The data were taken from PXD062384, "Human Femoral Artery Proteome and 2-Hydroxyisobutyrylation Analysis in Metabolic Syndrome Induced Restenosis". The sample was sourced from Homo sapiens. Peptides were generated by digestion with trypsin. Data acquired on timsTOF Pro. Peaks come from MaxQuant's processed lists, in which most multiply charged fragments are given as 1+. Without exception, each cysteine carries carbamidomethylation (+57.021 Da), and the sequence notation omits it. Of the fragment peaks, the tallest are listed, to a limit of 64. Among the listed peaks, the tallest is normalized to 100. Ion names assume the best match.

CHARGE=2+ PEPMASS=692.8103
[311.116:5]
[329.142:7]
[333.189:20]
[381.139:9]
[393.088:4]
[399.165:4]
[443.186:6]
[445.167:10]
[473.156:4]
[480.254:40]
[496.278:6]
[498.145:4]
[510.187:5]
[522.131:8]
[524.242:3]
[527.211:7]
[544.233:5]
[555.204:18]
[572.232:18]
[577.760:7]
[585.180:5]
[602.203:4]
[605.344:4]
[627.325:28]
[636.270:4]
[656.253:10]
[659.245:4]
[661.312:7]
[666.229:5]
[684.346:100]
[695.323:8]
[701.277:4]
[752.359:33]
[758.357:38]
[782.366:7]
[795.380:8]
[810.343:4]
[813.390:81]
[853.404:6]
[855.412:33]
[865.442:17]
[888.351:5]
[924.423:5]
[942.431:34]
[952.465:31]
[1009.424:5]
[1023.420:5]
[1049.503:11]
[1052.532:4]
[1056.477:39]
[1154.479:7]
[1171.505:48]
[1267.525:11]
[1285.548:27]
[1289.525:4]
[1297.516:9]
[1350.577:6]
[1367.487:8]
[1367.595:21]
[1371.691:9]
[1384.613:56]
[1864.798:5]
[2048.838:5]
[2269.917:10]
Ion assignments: 333.189 = y3 +SAR; 480.254 = y4 +F; 627.325 = y5 +F; 684.346 = y6 +G; 813.390 = y7 +E; 942.431 = y8 +E; 1056.477 = y9 +N; 1171.505 = y10 +D; 1285.548 = y11 +N; 329.142 = b3 +VND; 443.186 = b4 +N; 572.232 = b5 +E; 701.277 = b6 +E; 795.380 = y7-H2O; 924.423 = y8-H2O; 1154.479 = y10-NH3; 1267.525 = y11-H2O; 555.204 = b5-NH3; 544.233 = a5; 1384.613 = precursor
What it could be:
1. VNDNEEGFFSAR (prob. 99%)
Modifications: none
Monoisotopic mass: 1383.6055 Da
Intensity explained: 58%
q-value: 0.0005
Protein's organism: Homo sapiens
Observed mass: 1383.606 Da
Cleavage: one end was not made by the enzyme